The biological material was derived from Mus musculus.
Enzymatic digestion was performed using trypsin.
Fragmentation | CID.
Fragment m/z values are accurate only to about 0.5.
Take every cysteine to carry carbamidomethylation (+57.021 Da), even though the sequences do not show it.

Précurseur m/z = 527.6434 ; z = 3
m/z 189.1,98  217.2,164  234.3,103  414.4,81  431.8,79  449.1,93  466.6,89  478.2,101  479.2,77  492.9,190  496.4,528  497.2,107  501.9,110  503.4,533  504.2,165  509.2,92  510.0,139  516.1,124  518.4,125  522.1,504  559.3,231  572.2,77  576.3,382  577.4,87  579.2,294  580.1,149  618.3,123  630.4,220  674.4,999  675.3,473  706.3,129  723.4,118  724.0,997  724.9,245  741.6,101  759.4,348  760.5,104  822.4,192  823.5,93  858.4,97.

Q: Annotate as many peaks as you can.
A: 496.4 is y5; 630.4 is y6; 759.4 is y7; 858.4 is y8; 503.4 is y9++; 618.3 is y11++; 674.4 is y12++; 724.0 is y13++; 234.3 is b2; 576.3 is b5; 723.4 is b6; 822.4 is b7; 572.2 is b10++; 217.2 is b2-NH3; 497.2 is y5 13C; 577.4 is b5 13C; 760.5 is y7 13C; 823.5 is b7 13C

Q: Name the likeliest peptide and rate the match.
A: K(+6.02)VINDFVEK(+6.02)GTQGK(+6.02)
How sure: 99%

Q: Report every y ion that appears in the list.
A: y5, y6, y7, y8, y9, y11, y12 and y13.

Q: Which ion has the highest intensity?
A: m/z: 674.4 | Ion: y12++ | Description: the last 12 residues (INDFVEKGTQGK), charge 2+